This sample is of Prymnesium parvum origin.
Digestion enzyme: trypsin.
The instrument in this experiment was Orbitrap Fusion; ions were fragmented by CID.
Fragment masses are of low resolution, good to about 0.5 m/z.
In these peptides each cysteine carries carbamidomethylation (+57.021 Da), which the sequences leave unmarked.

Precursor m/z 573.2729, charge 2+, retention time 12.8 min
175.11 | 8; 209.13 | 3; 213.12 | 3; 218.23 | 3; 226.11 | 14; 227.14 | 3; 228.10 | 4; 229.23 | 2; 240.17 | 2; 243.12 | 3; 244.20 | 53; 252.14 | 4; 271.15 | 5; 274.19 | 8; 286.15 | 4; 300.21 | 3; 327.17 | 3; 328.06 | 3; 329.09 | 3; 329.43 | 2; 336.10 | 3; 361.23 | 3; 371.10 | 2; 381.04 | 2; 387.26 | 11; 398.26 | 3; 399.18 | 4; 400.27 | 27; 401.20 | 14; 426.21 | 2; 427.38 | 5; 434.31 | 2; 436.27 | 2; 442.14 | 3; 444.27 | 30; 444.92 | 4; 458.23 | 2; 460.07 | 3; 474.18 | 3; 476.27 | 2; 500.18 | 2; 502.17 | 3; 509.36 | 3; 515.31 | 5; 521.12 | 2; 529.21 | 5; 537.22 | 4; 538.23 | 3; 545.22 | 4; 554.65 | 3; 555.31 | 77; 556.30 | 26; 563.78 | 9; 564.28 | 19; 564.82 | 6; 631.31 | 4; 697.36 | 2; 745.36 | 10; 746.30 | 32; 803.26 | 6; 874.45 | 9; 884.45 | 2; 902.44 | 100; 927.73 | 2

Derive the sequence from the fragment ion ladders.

The precursor ion (m/z 573.2729, charge 2+) has a neutral mass of 1144.531 Da.

The y ladder begins at 19.018 (water plus a proton) and is read from the C-terminus:
y2 244.20: +225.18 = a gap (could be K/Q + P, in either order)
y ion 400.27: +156.07 = a gap (could be R, or G + V, in either order)
y ion 515.31: +115.04 = D
y ion 745.36: +230.05 = a gap (could be D + D, or E + T, or M + V, in either order)
Intact peptide (MH+) less the final y ion: 400.18 = an unread stretch

Here is the b series, read from the N-terminus and starting from a proton (1.007):
b2 286.15: +285.14 = a gap (could be E + R, or V + W, in either order)
b3 401.20: +115.05 = D
b4 502.17: +100.97 = T
b5 631.31: +129.14 = E
b6 746.30: +114.99 = D
b7 803.26: +56.96 = G
b8 902.44: +99.18 = V
Subtracting water and the last b ion from MH+: 225.09 = a gap (could be K/Q + P, in either order)

These singly charged ions give only part of the sequence: <285.14>DTEDGV<225.18>.

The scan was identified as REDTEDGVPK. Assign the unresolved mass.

285.14 Da is RE, whose residues add up to 285.144.
225.18 Da is PK, whose residues add up to 225.148.
The whole peptide comes to 1144.536 Da, against 1144.531 measured.

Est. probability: 99%
Peak identities: y2-H2O at 226.11 | y2 at 244.20 | b2 at 286.15 | y4 at 400.27 | b3 at 401.20 | a4 at 474.18 | b4 at 502.17 | y5 at 515.31 | p-H2O^2 at 564.28 | b5 at 631.31 | y7 at 745.36 | b6 at 746.30 | b7 at 803.26 | a8 at 874.45 | b8-H2O at 884.45 | b8 at 902.44